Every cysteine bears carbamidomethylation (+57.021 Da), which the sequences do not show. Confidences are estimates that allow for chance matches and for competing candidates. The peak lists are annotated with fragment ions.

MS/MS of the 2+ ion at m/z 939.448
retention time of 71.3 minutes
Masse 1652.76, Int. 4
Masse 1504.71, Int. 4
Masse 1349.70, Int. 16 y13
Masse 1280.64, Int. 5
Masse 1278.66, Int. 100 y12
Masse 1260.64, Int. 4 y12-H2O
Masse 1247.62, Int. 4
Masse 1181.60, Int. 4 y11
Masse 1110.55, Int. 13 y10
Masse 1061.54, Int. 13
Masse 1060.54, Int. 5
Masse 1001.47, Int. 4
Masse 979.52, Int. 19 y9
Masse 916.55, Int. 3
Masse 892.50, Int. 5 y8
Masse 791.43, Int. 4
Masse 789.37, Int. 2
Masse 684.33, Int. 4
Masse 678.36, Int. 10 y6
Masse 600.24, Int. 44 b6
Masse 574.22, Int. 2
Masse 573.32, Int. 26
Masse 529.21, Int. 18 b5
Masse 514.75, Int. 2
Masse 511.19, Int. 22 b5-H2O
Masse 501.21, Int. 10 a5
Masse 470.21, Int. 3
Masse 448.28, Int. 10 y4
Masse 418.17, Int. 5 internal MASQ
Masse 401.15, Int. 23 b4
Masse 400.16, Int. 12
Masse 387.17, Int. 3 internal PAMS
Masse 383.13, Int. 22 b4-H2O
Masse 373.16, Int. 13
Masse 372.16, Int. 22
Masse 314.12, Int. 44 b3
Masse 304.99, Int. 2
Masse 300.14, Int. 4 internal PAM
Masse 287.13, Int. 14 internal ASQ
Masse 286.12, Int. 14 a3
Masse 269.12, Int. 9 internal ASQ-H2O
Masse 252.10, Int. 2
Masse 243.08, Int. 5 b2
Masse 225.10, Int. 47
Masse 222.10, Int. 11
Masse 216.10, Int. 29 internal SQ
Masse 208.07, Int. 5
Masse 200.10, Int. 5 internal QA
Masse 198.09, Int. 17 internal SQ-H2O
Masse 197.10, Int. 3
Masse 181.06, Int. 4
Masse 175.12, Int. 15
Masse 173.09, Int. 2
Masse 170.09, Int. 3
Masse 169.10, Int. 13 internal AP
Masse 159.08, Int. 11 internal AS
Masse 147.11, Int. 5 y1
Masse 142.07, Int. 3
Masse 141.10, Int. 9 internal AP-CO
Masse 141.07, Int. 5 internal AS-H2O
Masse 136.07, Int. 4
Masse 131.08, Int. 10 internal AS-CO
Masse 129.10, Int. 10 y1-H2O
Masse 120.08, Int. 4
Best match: [Gln->pyro-Glu]-QMASQAPAMSTLTESTLK
Posterior probability: 99%
Backbone bonds with an ion: 12 of 17
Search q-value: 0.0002
Organism: Mus musculus
Precursor neutral mass: 1876.881 Da
Stretches of unproven order: Q1-M2, T11-L12, T13-E14, S15-L17

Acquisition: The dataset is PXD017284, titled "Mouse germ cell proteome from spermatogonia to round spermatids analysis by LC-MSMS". Species sampled: Mus musculus. Proteomic profiling of mouse male germ cells isolated at nine sub-stages of spermatogenesis, from spermatogonia through meiosis to round spermatids. Each sample's peptides were split into five high-pH fractions and each fraction was analysed three times. Sample conditions: material: male germ cells; fraction: fraction 3. Digestion of the proteins employed trypsin. Mass spectrometer: Q Exactive HF. Fragmentation method: HCD.